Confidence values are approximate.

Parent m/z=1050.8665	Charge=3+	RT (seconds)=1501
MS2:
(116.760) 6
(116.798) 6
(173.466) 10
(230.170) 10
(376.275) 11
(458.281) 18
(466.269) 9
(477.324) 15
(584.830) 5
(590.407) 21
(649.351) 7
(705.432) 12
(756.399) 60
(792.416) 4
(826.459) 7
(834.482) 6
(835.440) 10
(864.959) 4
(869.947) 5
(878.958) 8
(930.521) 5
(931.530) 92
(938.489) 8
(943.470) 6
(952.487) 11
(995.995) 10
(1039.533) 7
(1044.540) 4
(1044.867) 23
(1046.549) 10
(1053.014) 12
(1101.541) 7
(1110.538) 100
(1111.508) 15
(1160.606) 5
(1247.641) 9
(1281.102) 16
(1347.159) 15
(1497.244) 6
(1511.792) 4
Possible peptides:
- (tmt)-LDGTARPVEEVDASSFSNDPEDLTK(tmt), near certain
Mods: a TMT 6/10/11-plex tag on the N-terminus and a TMT 6/10/11-plex tag on K25 | Chemical formula: C129[13C]8H218N32[15N]2O50 | Calculated mass: 3149.5770 Da | Bond coverage: 15 of 24 | From protein: MIR domain-containing protein (CHLRE_16g665450v5, A0A2K3CTW4) | Position in protein: 846-870 | Measured neutral mass: 3149.578 Da | Residues whose order the peaks leave open: L1-D2, G3-E9, V11-D12, A13-S14
Fragment annotation: cleaved tag 230.170; y1 376.275; b2 458.281; y6^2 466.269; y2 477.324; b9^2 584.830; y3 590.407; b10^2 649.351; y4 705.432; b12^2 756.399; b6-17 826.459; y5 834.482; b14^2 835.440; b15-18^2 869.947; b15^2 878.958; y6 931.530; b16-18^2 943.470; b16^2 952.487; b17^2 995.995; precursor-18^3 1044.867; y7 1046.549; b18^2 1053.014; b19-18^2 1101.541; b19^2 1110.538; y8 1160.606; y9 1247.641; b22^2 1281.102; y23^2 1347.159; b12 1511.792

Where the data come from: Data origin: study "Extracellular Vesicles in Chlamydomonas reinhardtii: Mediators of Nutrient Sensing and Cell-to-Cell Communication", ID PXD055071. Sample source (organism): Chlamydomonas reinhardtii. Sample conditions: material: extracellular vesicles from culture medium. Cleavage enzyme: trypsin. Spectra from Orbitrap Fusion, fragmentation method HCD.